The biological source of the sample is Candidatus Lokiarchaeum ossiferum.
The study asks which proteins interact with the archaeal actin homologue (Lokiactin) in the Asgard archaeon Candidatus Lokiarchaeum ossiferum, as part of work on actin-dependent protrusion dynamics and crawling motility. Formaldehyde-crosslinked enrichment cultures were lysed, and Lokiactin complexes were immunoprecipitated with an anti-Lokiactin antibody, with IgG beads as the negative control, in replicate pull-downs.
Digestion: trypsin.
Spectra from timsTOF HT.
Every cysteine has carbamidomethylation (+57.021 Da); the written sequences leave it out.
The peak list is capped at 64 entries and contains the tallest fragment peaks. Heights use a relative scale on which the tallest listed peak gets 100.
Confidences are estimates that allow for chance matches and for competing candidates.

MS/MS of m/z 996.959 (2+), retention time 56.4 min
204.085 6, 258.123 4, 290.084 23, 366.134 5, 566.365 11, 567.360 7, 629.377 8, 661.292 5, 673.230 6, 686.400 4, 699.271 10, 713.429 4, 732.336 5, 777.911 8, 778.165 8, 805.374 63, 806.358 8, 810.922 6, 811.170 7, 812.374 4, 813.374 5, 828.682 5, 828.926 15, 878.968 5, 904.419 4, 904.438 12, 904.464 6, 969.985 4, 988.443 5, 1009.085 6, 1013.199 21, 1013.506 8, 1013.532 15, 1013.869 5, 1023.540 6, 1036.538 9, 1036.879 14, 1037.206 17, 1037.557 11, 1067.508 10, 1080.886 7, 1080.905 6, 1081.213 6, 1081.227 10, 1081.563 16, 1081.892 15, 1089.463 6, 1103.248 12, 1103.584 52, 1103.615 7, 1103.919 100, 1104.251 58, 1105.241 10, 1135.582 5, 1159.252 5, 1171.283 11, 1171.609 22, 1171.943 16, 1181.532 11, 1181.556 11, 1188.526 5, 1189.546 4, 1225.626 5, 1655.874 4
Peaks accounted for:
805.374 y7
904.438 y8
1181.556 y10
699.271 b5
1067.508 y9
1089.463 b8
1188.526 b9
988.443 p-NH3(2+)
813.374 b6 iso1
258.123 b2
812.374 b6
ID: AWYYDINYVPDSDLMK
Assignment confidence: highly likely
Close rivals: none close
Chemical formula: C93H129N19O28S | Calculated mass: 1991.8975 Da | Matched intensity: 17% | Protein's organism: Candidatus Lokiarchaeum | Order not fixed by the main ion series: A1-W2, Y3-D5, P10-K16